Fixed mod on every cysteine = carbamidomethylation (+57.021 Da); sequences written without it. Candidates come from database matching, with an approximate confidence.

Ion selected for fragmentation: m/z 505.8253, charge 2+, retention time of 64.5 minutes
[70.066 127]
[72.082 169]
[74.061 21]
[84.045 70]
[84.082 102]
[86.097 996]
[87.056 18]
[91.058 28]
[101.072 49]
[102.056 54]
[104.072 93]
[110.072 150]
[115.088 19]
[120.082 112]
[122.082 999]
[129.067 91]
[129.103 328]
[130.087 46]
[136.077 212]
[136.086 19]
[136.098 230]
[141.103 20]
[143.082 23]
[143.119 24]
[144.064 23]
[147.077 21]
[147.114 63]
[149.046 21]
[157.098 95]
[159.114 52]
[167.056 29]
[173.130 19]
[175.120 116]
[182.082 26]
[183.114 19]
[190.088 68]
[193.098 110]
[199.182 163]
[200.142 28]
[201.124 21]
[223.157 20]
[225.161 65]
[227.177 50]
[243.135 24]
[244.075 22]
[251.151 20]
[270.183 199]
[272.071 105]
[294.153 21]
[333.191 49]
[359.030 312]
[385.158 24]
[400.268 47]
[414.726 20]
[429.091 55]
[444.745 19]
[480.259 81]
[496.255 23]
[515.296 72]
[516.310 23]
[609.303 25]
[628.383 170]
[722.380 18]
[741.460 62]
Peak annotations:
y1 +K 147.114
y3 +RP 400.268
y4 +D 515.296
y5 +L 628.383
y6 +I 741.460
b2 +GV 157.098
b3 +I 270.183
y1-NH3 130.087
a2 129.103
imm. P 70.066
imm. V 72.082
imm. K-NH3 84.082
imm. L/I 86.097
Plausible peptides: {"GVIILDRPK": "99%"}
Modifications: none
Molecular formula: C46H83N13O12
Calculated mass: 1009.6284 Da
Error: +7.5 ppm
Cleavages seen: 6 of 8
Protein: 3-hydroxyisobutyryl-CoA hydrolase, mitochondrial (IscW_ISCW010016, B7Q288)
Location: 45-53
Protein's organism: Ixodes scapularis
Precursor neutral mass: 1009.636 Da
Order not fixed by the main ion series: G1-V2, R7-P8

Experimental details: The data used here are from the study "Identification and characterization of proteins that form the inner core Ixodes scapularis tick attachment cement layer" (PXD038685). The study's record names Ixodes scapularis and Oryctolagus cuniculus. The digestion used trypsin. Instrument used: Q Exactive HF.